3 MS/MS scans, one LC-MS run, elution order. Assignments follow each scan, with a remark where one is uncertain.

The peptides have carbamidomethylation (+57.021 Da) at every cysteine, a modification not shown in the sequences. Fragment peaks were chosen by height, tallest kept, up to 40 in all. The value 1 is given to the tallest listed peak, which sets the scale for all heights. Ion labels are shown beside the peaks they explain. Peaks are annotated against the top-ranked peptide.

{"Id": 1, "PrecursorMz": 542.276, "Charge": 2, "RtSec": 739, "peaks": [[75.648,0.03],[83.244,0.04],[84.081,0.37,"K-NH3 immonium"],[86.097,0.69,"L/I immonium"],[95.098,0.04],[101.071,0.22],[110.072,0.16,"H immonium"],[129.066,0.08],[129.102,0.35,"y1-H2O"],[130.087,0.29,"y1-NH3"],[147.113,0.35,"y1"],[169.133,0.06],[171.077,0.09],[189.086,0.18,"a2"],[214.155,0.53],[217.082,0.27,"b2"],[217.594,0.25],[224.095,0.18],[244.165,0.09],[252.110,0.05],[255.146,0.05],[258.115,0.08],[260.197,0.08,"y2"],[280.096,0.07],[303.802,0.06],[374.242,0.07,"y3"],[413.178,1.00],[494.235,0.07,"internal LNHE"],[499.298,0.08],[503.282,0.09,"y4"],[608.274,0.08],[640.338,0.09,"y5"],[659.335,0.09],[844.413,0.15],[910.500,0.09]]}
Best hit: TDLNHENLK [0.95]
Bond coverage: 6 of 8; From protein: Creatine kinase M-type (Ckm, P07310); Taxon: Mus musculus; Order not shown by the fragments: T1-D2, L3-N4

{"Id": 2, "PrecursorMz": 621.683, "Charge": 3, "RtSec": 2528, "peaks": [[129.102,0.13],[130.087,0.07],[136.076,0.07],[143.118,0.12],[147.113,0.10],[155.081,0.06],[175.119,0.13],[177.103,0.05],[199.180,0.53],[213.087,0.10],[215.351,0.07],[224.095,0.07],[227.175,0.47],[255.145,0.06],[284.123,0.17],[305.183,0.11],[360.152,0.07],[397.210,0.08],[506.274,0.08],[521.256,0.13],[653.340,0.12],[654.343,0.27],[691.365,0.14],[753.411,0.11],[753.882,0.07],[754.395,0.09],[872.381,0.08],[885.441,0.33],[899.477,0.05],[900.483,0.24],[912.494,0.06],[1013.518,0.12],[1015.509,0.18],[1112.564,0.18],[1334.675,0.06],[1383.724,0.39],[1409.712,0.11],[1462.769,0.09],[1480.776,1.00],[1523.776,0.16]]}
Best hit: no reliable match

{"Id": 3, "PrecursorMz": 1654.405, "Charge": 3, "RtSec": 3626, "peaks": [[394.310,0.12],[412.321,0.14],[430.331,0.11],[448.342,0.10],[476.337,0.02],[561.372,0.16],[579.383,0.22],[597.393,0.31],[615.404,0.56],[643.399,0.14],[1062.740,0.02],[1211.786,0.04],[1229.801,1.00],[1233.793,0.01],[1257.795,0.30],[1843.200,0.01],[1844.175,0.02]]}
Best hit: no reliable match

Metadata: Species sampled: Mus musculus. Sample details: strain: C57BL/6; material: knee joint cartilage; health: osteoarthritis (anterior cruciate ligament transection). Digestion protease: trypsin. Measured on Q Exactive HF.